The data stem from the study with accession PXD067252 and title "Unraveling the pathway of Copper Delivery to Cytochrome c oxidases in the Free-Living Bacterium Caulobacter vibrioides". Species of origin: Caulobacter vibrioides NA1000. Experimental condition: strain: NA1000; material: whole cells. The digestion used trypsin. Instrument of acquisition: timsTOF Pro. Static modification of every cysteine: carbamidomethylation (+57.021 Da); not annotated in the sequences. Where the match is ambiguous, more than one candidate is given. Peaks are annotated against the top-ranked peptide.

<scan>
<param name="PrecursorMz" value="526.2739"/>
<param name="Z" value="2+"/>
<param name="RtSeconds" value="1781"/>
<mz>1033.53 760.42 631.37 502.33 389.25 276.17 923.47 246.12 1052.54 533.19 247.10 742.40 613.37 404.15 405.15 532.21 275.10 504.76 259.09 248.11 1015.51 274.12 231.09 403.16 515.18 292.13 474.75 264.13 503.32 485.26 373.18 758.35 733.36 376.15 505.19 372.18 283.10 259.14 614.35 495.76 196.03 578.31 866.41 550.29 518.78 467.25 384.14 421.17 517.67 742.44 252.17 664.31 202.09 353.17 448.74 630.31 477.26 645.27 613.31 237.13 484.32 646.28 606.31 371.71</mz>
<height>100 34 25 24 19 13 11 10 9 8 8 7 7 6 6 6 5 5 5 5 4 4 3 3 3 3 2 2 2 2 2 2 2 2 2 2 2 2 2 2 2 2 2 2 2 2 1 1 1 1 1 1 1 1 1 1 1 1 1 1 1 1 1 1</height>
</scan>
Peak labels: 276.17 (y2 +TR) | 389.25 (y3 +I) | 502.33 (y4 +L) | 631.37 (y5 +E) | 760.42 (y6 +E) | 923.47 (y7 +Y) | 292.13 (b2 +QY) | 421.17 (b3 +E) | 259.14 (y2-NH3) | 484.32 (y4-H2O) | 613.37 (y5-H2O) | 614.35 (y5-NH3) | 742.40 (y6-H2O) | 371.71 (y6-H2O²⁺) | 274.12 (b2-H2O) | 275.10 (b2-NH3) | 403.16 (b3-H2O) | 532.21 (b4-H2O) | 533.19 (b4-NH3) | 264.13 (a2) | 259.09 (EE internal) | 372.18 (EEL internal) | 485.26 (EELI internal)
Candidates:
- QYEELITR 99%
Mods: none
Chemical formula: C46H74N12O16
Calculated mass: 1050.5346 Da
Explained intensity: 48%
Bonds covered: 6 of 7
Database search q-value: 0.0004
Organism: Caulobacter vibrioides
Observed mass: 1050.533 Da
Termini: one end was not made by the enzyme
Order taken from the database: T7-R8